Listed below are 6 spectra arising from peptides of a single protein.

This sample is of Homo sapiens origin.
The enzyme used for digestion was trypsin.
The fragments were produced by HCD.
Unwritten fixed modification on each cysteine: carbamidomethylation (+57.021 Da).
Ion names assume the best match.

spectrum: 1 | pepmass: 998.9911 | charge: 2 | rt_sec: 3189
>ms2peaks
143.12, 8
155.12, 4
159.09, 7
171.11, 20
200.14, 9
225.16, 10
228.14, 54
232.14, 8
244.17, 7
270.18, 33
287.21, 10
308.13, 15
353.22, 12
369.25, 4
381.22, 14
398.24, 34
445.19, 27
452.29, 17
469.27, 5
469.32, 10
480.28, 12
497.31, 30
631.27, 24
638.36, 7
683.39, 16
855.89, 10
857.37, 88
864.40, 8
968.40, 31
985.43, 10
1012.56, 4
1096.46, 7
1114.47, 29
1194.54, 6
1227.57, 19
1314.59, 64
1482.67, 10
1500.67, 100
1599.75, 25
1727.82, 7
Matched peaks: 985.43 -> y(7) | 1114.47 -> y(8) | 1227.57 -> y(9) | 1314.59 -> y(10) | 1500.67 -> y(11) | 1599.75 -> y(12) | 864.40 -> y(13)^2 | 171.11 -> b(2) | 270.18 -> b(3) | 398.24 -> b(4) | 497.31 -> b(5) | 683.39 -> b(6) | 1012.56 -> b(9) | 968.40 -> y(7)-NH3 | 1096.46 -> y(8)-H2O | 1482.67 -> y(11)-H2O | 855.89 -> y(13)-NH3^2 | 381.22 -> b(4)-NH3 | 480.28 -> b(5)-NH3 | 143.12 -> a(2) | 469.32 -> a(5) | 200.14 -> int(VQ-CO) | 228.14 -> int(VQ) | 159.09 -> imm. W
Top candidate: GLVQVWSLEQ[Deamidated]PEWHCK
Posterior probability: 99%

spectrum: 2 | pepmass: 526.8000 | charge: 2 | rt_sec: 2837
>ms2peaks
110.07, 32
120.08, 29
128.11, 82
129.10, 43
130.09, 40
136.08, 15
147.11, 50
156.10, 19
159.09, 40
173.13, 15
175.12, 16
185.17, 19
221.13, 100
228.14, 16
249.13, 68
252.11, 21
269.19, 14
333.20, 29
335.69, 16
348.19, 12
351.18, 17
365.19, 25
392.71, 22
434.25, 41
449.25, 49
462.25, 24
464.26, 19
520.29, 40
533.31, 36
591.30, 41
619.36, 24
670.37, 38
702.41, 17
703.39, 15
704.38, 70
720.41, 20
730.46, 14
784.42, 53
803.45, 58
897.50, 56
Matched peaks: 147.11 -> y(1) | 333.20 -> y(2) | 434.25 -> y(3) | 533.31 -> y(4) | 670.37 -> y(5) | 335.69 -> y(5)^2 | 784.42 -> y(6) | 392.71 -> y(6)^2 | 897.50 -> y(7) | 449.25 -> y(7)^2 | 156.10 -> b(1) | 269.19 -> b(2) | 520.29 -> b(4) | 619.36 -> b(5) | 720.41 -> b(6) | 129.10 -> y(1)-H2O | 130.09 -> y(1)-NH3 | 128.11 -> a(1) | 228.14 -> int(LN) | 252.11 -> int(NH) | 365.19 -> int(LNH) | 464.26 -> int(LNHV) | 110.07 -> imm. H | 159.09 -> imm. W
Top candidate: [Acetyl]-ILNHVTWK
Posterior probability: 99%

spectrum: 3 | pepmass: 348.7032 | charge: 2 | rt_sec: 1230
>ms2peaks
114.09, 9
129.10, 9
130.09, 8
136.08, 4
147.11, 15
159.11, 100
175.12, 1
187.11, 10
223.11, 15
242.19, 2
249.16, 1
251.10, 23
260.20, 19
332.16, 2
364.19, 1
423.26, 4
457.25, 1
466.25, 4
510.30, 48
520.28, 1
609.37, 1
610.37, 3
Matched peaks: 147.11 -> y(1) | 260.20 -> y(2) | 423.26 -> y(3) | 510.30 -> y(4) | 609.37 -> y(5) | 187.11 -> b(2) | 129.10 -> y(1)-H2O | 130.09 -> y(1)-NH3 | 242.19 -> y(2)-H2O | 159.11 -> a(2) | 223.11 -> int(SY-CO) | 251.10 -> int(SY) | 364.19 -> int(SYI) | 136.08 -> imm. Y
Top candidate: SVSYIK
Posterior probability: 99%

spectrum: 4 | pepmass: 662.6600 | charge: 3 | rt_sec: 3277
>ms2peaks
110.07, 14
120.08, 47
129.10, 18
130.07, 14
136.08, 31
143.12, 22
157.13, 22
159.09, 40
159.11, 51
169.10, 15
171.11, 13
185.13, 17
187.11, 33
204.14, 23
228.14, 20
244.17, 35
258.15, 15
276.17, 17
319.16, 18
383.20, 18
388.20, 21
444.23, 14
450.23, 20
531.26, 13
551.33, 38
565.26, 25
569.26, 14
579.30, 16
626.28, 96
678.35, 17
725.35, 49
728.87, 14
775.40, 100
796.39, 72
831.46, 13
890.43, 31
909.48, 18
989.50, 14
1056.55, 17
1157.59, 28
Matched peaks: 204.14 -> y(2) | 319.16 -> y(3) | 569.26 -> y(5) | 626.28 -> y(6) | 725.35 -> y(7) | 796.39 -> y(8) | 909.48 -> y(9) | 1056.55 -> y(10) | 187.11 -> b(2) | 258.15 -> b(3) | 444.23 -> b(4) | 531.26 -> b(5) | 129.10 -> y(1)-H2O | 169.10 -> b(2)-H2O | 159.11 -> a(2) | 143.12 -> int(VA-CO) | 157.13 -> int(LA-CO) | 171.11 -> int(VA) | 185.13 -> int(LA) | 228.14 -> int(AVG) | 120.08 -> imm. F | 136.08 -> imm. Y | 159.09 -> imm. W
Top candidate: SVAWSPSSQFLAVGSYDGK
Posterior probability: 90%

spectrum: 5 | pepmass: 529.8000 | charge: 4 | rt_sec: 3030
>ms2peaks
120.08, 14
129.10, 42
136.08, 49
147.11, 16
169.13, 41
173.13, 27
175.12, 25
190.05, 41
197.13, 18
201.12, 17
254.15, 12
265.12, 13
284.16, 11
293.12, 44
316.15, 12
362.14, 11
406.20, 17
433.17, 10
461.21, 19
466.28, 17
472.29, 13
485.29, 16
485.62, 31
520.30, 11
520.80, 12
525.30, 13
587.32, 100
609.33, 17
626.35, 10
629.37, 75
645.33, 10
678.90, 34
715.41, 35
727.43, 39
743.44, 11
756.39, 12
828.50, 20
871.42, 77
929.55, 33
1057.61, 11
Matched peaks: 175.12 -> y(1) | 587.32 -> y(5) | 715.41 -> y(6) | 828.50 -> y(7) | 929.55 -> y(8) | 1057.61 -> y(9) | 629.37 -> y(11)^2 | 678.90 -> y(12)^2 | 727.43 -> y(13)^2 | 485.29 -> y(13)^3 | 293.12 -> b(2) | 406.20 -> b(3) | 520.30 -> y(9)-H2O^2 | 520.80 -> y(9)-NH3^2 | 645.33 -> b(6)-H2O | 265.12 -> a(2) | 169.13 -> int(VP-CO) | 173.13 -> int(SL-CO) | 197.13 -> int(VP) | 201.12 -> int(SL) | 284.16 -> int(SVP) | 316.15 -> int(VTD) | 525.30 -> int(PVSLQ) | 136.08 -> imm. Y
Top candidate: YEIASVPVSLQTLKPVTDR
Posterior probability: 99%

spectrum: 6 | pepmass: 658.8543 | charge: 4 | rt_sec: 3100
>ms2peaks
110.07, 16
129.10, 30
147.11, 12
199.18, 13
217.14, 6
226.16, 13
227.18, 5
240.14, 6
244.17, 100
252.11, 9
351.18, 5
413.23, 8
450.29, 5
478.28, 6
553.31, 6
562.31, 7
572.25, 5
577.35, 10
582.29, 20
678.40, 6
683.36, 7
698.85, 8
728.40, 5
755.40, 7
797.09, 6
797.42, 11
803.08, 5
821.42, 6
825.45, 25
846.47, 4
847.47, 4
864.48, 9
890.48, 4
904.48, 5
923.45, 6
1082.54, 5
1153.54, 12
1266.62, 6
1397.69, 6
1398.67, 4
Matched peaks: 147.11 -> y(1) | 244.17 -> y(2) | 728.40 -> y(7) | 825.45 -> y(8) | 413.23 -> y(8)^2 | 698.85 -> y(13)^2 | 755.40 -> y(14)^2 | 227.18 -> b(2) | 478.28 -> b(4) | 577.35 -> b(5) | 678.40 -> b(6) | 864.48 -> b(7) | 562.31 -> b(9)^2 | 904.48 -> b(15)^2 | 797.09 -> b(21)^3 | 129.10 -> y(1)-H2O | 226.16 -> y(2)-H2O | 846.47 -> b(7)-H2O | 553.31 -> b(9)-H2O^2 | 199.18 -> a(2) | 450.29 -> a(4) | 240.14 -> int(PAA) | 252.11 -> int(NH) | 351.18 -> int(NHV) | 582.29 -> int(PAAIND) | 110.07 -> imm. H | 797.42 -> b(21)^3+i | 847.47 -> b(7)-H2O+i
Top candidate: ILNHVTWKMITEFGHPAAINDPK
Posterior probability: 99%

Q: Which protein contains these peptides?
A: WD repeat-containing protein WRAP73 (WRAP73, Q9P2S5).

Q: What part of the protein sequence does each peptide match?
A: GLVQVWSLEQPEWHCK (71-86), SVSYIK (125-130), SVAWSPSSQFLAVGSYDGK (228-246), ILNHVTWK (249-256), ILNHVTWKMITEFGHPAAINDPK (249-271), YEIASVPVSLQTLKPVTDR (308-326).

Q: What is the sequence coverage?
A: 83 of 460 residues covered (18%).